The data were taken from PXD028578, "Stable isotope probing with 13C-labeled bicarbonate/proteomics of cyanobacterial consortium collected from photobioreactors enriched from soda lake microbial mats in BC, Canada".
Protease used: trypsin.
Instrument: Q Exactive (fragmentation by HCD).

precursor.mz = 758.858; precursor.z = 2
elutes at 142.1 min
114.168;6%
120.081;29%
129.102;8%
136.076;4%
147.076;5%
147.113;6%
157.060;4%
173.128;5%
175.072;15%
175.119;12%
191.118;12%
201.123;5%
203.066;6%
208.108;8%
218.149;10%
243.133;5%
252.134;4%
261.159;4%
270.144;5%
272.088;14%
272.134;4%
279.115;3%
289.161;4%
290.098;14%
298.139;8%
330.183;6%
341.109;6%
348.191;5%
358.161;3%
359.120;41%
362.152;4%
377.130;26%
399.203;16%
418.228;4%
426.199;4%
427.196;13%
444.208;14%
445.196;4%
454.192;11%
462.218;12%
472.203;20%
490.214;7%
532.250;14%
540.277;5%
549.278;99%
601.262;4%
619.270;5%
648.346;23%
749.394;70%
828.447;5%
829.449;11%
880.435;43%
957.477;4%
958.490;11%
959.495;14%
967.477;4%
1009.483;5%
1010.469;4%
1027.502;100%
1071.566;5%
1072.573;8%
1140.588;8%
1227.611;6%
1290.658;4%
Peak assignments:
120.081 → imm. F
136.076 → imm. Y
147.076 → a2
157.060 → b2-18
173.128 → int SI-28
175.072 → b2
175.119 → y1
201.123 → int SI
203.066 → int SD
261.159 → int IF
272.088 → b3-18
272.134 → y2-17
279.115 → int FM
289.161 → y2
290.098 → b3
330.183 → int SIF-18
348.191 → int SIF
359.120 → b4-18
377.130 → b4
462.218 → a5
472.203 → b5-18
490.214 → b5
532.250 → y4-17
549.278 → y4
619.270 → b6-18
648.346 → y5
749.394 → y6
880.435 → y7
1010.469 → y8-17
1027.502 → y8
1140.588 → y9
1227.611 → y10
Best candidate: SSDSIFMTVPYNR, very high
Elemental formula: C66H101N17O22S
Matched intensity: 73%
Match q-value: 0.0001
Measured neutral mass: 1515.701 Da
Order taken from the database: P10-Y11